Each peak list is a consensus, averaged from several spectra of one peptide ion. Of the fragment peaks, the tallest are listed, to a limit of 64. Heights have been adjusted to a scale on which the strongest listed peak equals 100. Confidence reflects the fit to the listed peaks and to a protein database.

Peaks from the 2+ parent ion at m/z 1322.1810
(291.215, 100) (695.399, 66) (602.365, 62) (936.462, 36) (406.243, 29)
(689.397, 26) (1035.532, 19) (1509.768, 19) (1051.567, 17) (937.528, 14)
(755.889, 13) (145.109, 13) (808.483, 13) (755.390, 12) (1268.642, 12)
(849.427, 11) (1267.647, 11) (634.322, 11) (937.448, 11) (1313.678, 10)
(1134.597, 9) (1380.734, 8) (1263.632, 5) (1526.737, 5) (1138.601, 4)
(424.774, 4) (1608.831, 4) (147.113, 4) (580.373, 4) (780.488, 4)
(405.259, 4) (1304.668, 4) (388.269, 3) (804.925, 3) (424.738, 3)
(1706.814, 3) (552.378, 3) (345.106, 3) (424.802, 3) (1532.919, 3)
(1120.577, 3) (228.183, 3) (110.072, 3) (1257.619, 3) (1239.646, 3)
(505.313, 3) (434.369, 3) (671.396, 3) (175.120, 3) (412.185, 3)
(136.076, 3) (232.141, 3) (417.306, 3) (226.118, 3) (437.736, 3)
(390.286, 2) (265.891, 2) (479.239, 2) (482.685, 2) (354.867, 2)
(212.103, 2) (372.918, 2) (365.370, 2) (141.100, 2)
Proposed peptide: (+144.10)-K(+144.10)YDLENSELEVVSC(+57.02)SPVDK(+144.10), high
Mods: an iTRAQ 4-plex tag on the N-terminus, an iTRAQ 4-plex tag on K1, carbamidomethylation on C14 and an iTRAQ 4-plex tag on K19
Formula: C106[13C]9H187N26[15N]3O39S
Calculated monoisotopic mass: 2642.3475 Da
Matched intensity: 83%
Backbone bonds with an ion: 18 of 18
Stretches of unproven order: none
Ions assigned: {"immonium Y": 136.08, "whole tag": 145.11, "y1": 291.22, "y2": 406.24, "b1": 417.31, "y3": 505.31, "a2": 552.38, "b2": 580.37, "y4": 602.37, "y5": 689.40, "b3": 695.40, "b10++": 755.39, "b10++ 13C": 755.89, "a4": 780.49, "b11++": 804.93, "b4": 808.48, "y6": 849.43, "y7": 936.46, "b5": 937.53, "y8": 1035.53, "b6": 1051.57, "b7-H2O": 1120.58, "y9": 1134.60, "b7": 1138.60, "a8": 1239.65, "y10": 1263.63, "b8": 1267.65, "b8 13C": 1268.64, "precursor-NH3++": 1313.68, "b9": 1380.73, "b10": 1509.77, "b11": 1608.83}

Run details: The sample is from Plasmodium falciparum. Fragmentation was done with HCD.